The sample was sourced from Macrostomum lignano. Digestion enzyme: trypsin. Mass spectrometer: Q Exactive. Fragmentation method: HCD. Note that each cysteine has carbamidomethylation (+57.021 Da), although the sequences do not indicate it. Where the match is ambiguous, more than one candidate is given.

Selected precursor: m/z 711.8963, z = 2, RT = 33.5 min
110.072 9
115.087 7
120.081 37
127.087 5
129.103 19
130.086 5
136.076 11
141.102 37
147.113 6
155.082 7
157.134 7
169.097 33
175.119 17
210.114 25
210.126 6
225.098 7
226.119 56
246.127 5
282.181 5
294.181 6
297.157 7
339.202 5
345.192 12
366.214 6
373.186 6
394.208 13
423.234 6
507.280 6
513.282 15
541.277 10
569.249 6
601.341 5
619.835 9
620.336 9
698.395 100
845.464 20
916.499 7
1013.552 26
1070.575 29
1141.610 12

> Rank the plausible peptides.
LAPAGPAFPGQAAVR
Estimated probability: 99%

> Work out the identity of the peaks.
120.081 [immonium F]; 127.087 [internal GP-28]; 141.102 [internal AP-28]; 155.082 [internal GP]; 157.134 [a2]; 169.097 [internal AP]; 175.119 [y1]; 226.119 [internal PAG]; 282.181 [b3]; 297.157 [internal APAG]; 373.186 [internal GPAF]; 394.208 [internal PAGPA]; 423.234 [y8^2]; 507.280 [y10^2]; 541.277 [internal PAGPAF]; 601.341 [y6]; 619.835 [y13^2]; 620.336 [y13^2 iso1]; 698.395 [y7]; 845.464 [y8]; 916.499 [y9]; 1013.552 [y10]; 1070.575 [y11]; 1141.610 [y12]

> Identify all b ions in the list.
b3.

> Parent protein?
Aldehyde dehydrogenase domain-containing protein (BOX15_Mlig023222g3, A0A267GEI6), residues 542 to 556 (shared; other genes: 1).

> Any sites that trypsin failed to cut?
Missed sites: 0.

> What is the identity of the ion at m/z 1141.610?
The ion at m/z 1141.610 is y12, corresponding to the last 12 residues (AGPAFPGQAAVR), charge 1+.